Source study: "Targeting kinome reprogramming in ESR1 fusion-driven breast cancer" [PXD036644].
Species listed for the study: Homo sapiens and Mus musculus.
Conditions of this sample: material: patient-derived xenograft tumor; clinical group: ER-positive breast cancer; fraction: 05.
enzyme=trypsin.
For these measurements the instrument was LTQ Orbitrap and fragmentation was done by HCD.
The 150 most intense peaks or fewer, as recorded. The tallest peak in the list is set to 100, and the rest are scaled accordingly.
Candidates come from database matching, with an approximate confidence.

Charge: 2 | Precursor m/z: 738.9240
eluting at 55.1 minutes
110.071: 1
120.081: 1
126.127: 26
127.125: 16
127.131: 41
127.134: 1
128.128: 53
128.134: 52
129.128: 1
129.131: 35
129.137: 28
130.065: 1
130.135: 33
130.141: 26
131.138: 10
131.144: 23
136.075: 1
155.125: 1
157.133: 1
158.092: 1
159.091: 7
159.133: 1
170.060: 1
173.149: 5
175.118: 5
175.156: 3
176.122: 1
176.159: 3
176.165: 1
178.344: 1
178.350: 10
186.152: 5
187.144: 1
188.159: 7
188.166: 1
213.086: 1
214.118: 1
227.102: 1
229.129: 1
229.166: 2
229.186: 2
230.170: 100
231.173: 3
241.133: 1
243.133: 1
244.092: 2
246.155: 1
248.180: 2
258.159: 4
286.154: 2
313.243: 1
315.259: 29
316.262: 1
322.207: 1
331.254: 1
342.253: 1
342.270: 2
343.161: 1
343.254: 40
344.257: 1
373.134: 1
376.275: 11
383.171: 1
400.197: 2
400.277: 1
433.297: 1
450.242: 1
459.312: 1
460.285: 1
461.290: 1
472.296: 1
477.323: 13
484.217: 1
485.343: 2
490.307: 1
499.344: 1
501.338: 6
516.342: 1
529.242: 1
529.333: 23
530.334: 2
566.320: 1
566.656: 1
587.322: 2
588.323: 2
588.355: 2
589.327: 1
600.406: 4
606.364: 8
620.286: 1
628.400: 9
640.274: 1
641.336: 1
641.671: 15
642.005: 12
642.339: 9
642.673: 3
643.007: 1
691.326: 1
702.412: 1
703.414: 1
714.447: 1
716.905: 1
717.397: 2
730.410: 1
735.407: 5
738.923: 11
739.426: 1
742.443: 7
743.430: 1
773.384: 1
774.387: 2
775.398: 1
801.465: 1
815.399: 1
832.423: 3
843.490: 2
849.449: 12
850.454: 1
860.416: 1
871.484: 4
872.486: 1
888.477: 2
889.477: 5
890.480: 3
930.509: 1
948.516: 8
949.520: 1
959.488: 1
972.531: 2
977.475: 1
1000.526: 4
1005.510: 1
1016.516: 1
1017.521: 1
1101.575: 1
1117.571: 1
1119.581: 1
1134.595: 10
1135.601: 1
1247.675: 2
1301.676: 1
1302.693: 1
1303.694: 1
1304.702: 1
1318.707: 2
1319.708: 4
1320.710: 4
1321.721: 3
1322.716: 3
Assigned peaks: y1 +K[+229.1629] = 376.275 | y2 +T = 477.323 | y3 +E = 606.364 | y4 +E = 735.407 | y5 +N = 849.449 | y6 +V = 948.516 | y7 +W = 1134.595 | b1 +[+229.1629]-I = 343.254 | b2 +W = 529.333 | b3 +V = 628.400 | b4 +N = 742.443 | b5 +E = 871.484 | b6 +E = 1000.526 | b7 +T = 1101.575 | y2-H2O = 459.312 | y3-H2O = 588.355 | y4-H2O = 717.397 | y5-NH3 = 832.423 | y6-H2O = 930.509 | y7-NH3 = 1117.571 | a1 = 315.259 | a2 = 501.338 | a3 = 600.406 | a4 = 714.447 | a5 = 843.490 | a6 = 972.531 | precursor-NH3^2+ = 730.410 | precursor^2+ = 738.923 | int(VN) = 214.118 | int(NE) = 244.092 | int(WV-CO) = 258.159 | int(WV) = 286.154 | int(VNE) = 343.161 | int(NEE) = 373.134 | int(WVN) = 400.197 | int(WVNE) = 529.242 | immonium W = 159.091 | tag ion = 230.170 | reporter = 126.127 | reporter = 127.125 | reporter = 127.131 | reporter = 127.134 | reporter = 128.128 | reporter = 128.134 | reporter = 129.128 | reporter = 129.131 | reporter = 129.137 | reporter = 130.135 | reporter = 130.141 | reporter = 131.138 | reporter = 131.144 | tag ion iso1 = 231.173 | a1 iso1 = 316.262 | b1 iso1 = 344.257 | b2 iso1 = 530.334 | precursor^2+ iso1 = 739.426 | y5 iso1 = 850.454 | b5 iso1 = 872.486 | y6 iso1 = 949.520 | y7 iso1 = 1135.601
Peptide call: [+229.1629]-IWVNEETK[+229.1629] (99%)
Modified residues: a TMT 6/10/11-plex tag on the N-terminus and a TMT 6/10/11-plex tag on K8
Chemical formula: C62[13C]8H111N13[15N]2O19
Bonds covered: 7 of 7
Residues the ladder does not order: none